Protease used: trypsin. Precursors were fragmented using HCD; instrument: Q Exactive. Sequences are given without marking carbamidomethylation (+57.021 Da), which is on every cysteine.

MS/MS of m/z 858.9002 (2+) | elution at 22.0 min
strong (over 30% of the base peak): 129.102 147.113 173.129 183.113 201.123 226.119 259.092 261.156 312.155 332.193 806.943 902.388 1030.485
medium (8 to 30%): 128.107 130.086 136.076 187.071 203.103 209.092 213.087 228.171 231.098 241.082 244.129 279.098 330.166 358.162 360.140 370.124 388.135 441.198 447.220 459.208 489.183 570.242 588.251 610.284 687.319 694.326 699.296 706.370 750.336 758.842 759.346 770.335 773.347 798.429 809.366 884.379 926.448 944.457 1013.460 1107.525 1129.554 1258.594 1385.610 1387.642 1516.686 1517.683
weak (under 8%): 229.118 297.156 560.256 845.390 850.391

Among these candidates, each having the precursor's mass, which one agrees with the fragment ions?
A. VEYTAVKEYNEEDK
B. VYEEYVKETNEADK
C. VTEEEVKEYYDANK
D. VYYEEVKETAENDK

VTEEEVKEYYDANK, choice C.

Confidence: very strong, 99%
Fragment assignments: y1 (147.113), y2 (261.156), y3 (332.193), y4 (447.220), y5 (610.284), y6 (773.347), y7 (902.388), y8 (1030.485), y9 (1129.554), y10 (1258.594), y11 (1387.642), y11++ (694.326), y12 (1516.686), y12++ (758.842), y13++ (809.366), b2 (201.123), b3 (330.166), b4 (459.208), b5 (588.251), b6 (687.319), b8 (944.457), b9 (1107.525), b11 (1385.610), y1-H2O (129.102), y1-NH3 (130.086), y2-NH3 (244.129), y7-H2O (884.379), y8-NH3 (1013.460), y12-NH3++ (750.336), b2-H2O (183.113), b3-H2O (312.155), b4-H2O (441.198), b5-H2O (570.242), b8-H2O (926.448), a2 (173.129), a5 (560.256), prec-NH3++ (850.391), int. DA (187.071), int. TE-CO (203.103), int. TE-H2O (213.087), int. VK (228.171), int. EV (229.118), int. TE (231.098), int. EE-H2O (241.082), int. EE (259.092), int. YD (279.098), int. EEV (358.162), int. TEE (360.140), int. EEE-H2O (370.124), int. EEE (388.135), int. TEEE (489.183), immonium Y (136.076), y12++ 13C (759.346), y12 13C (1517.683)